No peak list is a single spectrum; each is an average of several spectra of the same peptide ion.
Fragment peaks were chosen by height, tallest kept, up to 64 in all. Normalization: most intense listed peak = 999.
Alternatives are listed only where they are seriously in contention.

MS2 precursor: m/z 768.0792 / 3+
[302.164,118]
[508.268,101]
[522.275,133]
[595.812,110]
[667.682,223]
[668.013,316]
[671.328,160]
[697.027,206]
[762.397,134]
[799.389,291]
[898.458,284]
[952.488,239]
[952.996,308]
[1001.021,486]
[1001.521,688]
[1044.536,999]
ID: TISPPGQHVINLFVQYTPYK
Certainty: good, 90%
PTMs: none; Molecular formula: C109H164N26O29; Monoisotopic mass: 2301.2158 Da; Intensity explained: 91%; Stretches of unproven order: T1-I2, P5-F13, T17-K20
What each peak is:
[302.164,118] b(3)
[508.268,101] y(4)
[522.275,133] n/a
[595.812,110] n/a
[667.682,223] y(17)+++
[668.013,316] y(17)+++ 13C
[671.328,160] y(5)
[697.027,206] n/a
[762.397,134] p-NH3+++
[799.389,291] y(6)
[898.458,284] y(7)
[952.488,239] y(16)++
[952.996,308] y(16)++ 13C
[1001.021,486] y(17)++
[1001.521,688] y(17)++ 13C
[1044.536,999] y(18)++

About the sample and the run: This one is from Zea mays. The technique used to fragment the peptides was CID.